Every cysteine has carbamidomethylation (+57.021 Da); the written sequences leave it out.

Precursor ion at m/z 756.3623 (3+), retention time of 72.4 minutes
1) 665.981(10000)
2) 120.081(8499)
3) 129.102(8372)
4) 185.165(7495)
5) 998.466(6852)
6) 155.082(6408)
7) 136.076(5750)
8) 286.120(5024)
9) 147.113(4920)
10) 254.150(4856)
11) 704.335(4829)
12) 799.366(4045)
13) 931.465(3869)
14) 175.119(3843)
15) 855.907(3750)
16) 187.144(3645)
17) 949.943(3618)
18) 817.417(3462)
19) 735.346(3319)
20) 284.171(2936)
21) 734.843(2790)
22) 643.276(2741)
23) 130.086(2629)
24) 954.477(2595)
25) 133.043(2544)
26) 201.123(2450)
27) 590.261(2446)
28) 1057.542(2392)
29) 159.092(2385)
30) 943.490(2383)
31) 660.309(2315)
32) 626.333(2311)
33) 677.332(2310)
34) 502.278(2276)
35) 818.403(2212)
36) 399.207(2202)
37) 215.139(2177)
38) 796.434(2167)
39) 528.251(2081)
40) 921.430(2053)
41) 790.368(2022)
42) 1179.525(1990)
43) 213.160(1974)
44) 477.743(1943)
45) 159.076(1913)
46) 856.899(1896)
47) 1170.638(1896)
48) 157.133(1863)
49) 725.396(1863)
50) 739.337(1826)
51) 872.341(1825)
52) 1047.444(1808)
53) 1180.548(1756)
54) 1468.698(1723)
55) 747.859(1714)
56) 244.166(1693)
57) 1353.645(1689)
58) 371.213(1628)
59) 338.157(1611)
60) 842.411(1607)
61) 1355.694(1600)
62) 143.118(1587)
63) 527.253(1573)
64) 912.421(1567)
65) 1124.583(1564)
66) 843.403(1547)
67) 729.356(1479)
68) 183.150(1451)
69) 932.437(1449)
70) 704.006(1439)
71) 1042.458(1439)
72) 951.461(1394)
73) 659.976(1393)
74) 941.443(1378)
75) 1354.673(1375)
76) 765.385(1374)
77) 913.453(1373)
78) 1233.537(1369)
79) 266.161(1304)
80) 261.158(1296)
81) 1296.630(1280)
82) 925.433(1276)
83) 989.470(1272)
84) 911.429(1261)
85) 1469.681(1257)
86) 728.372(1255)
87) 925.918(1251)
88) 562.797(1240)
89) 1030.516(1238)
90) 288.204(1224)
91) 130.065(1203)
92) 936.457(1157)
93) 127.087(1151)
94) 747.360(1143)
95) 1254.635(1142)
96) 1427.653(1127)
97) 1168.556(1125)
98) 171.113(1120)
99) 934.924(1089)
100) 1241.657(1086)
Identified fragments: 120.081 immonium F, 129.102 y1-H2O, 130.086 y1-NH3, 147.113 y1, 159.076 b2, 244.166 a3, 254.150 b3-H2O, 266.161 y2-H2O, 284.171 y2, 286.120 int(PGM), 399.207 int(LPGM), 477.743 y8²⁺, 502.278 y4, 528.251 int(PGMLE), 562.797 y10²⁺, 643.276 int(PGMLED), 665.981 y19³⁺, 677.332 y13²⁺, 704.335 y6, 734.843 y14²⁺, 735.346 y14²⁺ M+1, 790.368 y15-H2O²⁺, 799.366 y15²⁺, 817.417 y7, 855.907 y16²⁺, 912.421 y17-H2O²⁺, 921.430 y17²⁺, 936.457 y8-H2O, 949.943 y18²⁺, 954.477 y8, 989.470 y19-H2O²⁺, 998.466 y19²⁺, 1124.583 y10, 1296.630 y12, 1353.645 y13, 1468.698 y14
Leading candidate: ASLPGMLEDGGDGLHISDAFHK [0.99]
Calculated monoisotopic mass: 2266.0688 Da
Precursor error: -1.7 ppm
Matched intensity: 48%
Cleavages seen: 16 of 21
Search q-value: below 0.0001
Taxon: Dicentrarchus labrax
Order taken from the database: A1-S2, G11-D12, G13-L14, S17-D18, A19-F20

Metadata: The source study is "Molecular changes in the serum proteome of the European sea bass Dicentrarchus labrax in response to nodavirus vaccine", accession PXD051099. The biological material was derived from Dicentrarchus labrax. The enzyme used for digestion was trypsin. MS instrument: Orbitrap Exploris 480.